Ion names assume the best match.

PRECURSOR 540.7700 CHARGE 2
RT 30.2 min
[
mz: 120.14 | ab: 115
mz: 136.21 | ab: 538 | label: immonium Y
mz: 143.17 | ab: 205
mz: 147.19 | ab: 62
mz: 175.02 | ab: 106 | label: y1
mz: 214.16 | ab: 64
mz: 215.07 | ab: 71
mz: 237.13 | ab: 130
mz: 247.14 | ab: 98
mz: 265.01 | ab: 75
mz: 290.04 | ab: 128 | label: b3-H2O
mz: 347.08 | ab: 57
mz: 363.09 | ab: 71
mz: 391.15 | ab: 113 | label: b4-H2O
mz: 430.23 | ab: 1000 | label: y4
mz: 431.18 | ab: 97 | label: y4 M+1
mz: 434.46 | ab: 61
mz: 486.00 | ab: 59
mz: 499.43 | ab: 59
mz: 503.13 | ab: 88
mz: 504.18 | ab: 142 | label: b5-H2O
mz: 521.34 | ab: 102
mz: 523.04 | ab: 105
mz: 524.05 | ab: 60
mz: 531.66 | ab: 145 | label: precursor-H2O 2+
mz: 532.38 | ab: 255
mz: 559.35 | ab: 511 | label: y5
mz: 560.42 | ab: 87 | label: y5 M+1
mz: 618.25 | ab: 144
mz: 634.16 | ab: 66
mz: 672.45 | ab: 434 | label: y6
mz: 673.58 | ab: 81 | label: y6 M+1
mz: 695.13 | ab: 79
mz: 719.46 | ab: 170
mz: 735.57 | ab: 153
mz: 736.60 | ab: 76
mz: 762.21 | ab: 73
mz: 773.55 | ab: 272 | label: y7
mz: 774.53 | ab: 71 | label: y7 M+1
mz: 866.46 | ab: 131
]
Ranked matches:
1. GSYTLEPASR, very high
Bonds covered: 5 of 9
Organism: Methylorubrum extorquens

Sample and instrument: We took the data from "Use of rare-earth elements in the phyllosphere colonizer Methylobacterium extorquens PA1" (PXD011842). Species: Methylorubrum extorquens PA1. Experimental condition: strain: PA1; material: bacterial cells. Peptides were produced with trypsin as the protease. The spectra come from Orbitrap Fusion, and fragmentation was by HCD. Fragment tolerance: 0.5 m/z.